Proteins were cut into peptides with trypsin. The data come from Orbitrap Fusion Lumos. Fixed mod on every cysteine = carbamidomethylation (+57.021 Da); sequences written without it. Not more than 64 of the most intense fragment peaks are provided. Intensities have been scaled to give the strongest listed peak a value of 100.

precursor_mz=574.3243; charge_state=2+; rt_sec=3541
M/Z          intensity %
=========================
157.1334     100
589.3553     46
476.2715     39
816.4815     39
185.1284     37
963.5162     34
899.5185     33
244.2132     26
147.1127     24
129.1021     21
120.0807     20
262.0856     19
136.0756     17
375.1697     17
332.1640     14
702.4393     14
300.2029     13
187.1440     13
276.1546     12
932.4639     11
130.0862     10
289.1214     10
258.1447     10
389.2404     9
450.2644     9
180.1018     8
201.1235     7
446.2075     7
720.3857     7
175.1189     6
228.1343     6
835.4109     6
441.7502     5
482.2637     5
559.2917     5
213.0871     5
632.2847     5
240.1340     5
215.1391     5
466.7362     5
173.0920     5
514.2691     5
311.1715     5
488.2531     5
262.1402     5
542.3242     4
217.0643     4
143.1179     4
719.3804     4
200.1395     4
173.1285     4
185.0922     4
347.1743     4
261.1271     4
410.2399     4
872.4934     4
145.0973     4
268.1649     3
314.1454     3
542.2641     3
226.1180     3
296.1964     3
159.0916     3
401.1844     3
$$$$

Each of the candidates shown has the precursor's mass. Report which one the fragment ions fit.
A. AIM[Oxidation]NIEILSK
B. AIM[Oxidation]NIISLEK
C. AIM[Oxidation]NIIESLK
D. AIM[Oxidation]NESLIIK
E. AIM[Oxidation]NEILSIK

AIM[Oxidation]NIISLEK, choice B. Matched b and y ions stand at 10 for A, 14 for B, 11 for C, 8 for D and 8 for E.

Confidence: confident
What each peak is:
129.1021 → y1-H2O
130.0862 → y1-NH3
147.1127 → y1
157.1334 → a2
173.1285 → int. IS-CO
185.1284 → b2
200.1395 → int. NI-CO
201.1235 → int. IS
228.1343 → int. NI
258.1447 → y2-H2O
261.1271 → int. IM[Oxidation]
262.0856 → int. M[Oxidation]N
268.1649 → b3-CH4SO
276.1546 → y2
332.1640 → b3
375.1697 → int. IM[Oxidation]N
389.2404 → y3
446.2075 → b4
450.2644 → y8-CH4SO++
476.2715 → y4
482.2637 → y8++
488.2531 → int. IM[Oxidation]NI
542.2641 → b5-NH3
542.3242 → precursor-CH4SO++
559.2917 → b5
589.3553 → y5
702.4393 → y6
816.4815 → y7
872.4934 → b8
899.5185 → y8-CH4SO
963.5162 → y8